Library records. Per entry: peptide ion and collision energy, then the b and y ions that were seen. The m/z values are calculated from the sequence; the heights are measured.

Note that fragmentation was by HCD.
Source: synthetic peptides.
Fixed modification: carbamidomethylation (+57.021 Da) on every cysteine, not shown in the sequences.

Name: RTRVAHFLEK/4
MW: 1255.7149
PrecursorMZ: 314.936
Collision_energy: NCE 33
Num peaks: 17
147.113 23 y1
207.632 29 b3²⁺
241.145 6 b6³⁺
257.166 11 b4²⁺
268.658 1 y4²⁺
276.155 16 y2
290.168 2 b7³⁺
292.685 29 b5²⁺
361.214 100 b6²⁺
389.239 14 y3
414.257 2 b3
434.749 19 b7²⁺
491.291 1 b8²⁺
513.326 3 b4
536.308 3 y4
584.363 18 b5
721.422 3 b6

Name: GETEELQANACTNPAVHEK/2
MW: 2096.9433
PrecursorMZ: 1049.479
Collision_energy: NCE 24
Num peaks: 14
413.214 100 y3
546.204 25 b5
659.288 25 b6
680.373 75 y6
787.347 25 b7
841.402 25 y15²⁺
858.384 25 b8
956.447 25 y17²⁺
1043.464 25 b10
1055.494 50 y9
1126.531 50 y10
1240.574 75 y11
1311.611 100 y12
1439.670 50 y13

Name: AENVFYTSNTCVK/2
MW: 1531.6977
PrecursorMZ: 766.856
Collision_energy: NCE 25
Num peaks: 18
147.113 4 y1
201.087 10 b2
246.181 2 y2
315.130 42 b3
406.212 3 y3
414.198 30 b4
507.260 3 y4
561.267 10 b5
621.302 5 y5
666.816 2 y11²⁺
708.334 16 y6
724.330 6 b6
809.382 40 y7
825.378 3 b7
972.445 67 y8
1119.514 100 y9
1218.582 10 y10
1332.625 6 y11

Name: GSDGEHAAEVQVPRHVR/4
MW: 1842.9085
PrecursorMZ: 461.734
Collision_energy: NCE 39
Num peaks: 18
145.061 14 b2
175.119 36 y1
274.187 4 y2
332.704 7 y5²⁺
382.238 6 y6²⁺
411.246 6 y3
446.267 11 y7²⁺
466.929 29 y12³⁺
495.801 28 y8²⁺
528.950 6 y14³⁺
560.323 18 y9²⁺
567.292 7 y15³⁺
595.841 78 y10²⁺
631.360 100 y11²⁺
664.400 6 y5
699.889 13 y12²⁺
763.469 2 y6
891.527 2 y7

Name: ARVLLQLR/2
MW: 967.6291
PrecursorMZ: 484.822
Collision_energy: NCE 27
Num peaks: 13
175.119 85 y1
228.146 32 b2
288.203 7 y2
341.224 11 b6²⁺
416.262 13 y3
440.298 13 b4
449.303 10 y7²⁺
529.346 29 y4
553.382 28 b5
642.430 45 y5
681.441 61 b6
741.498 100 y6
794.525 58 b7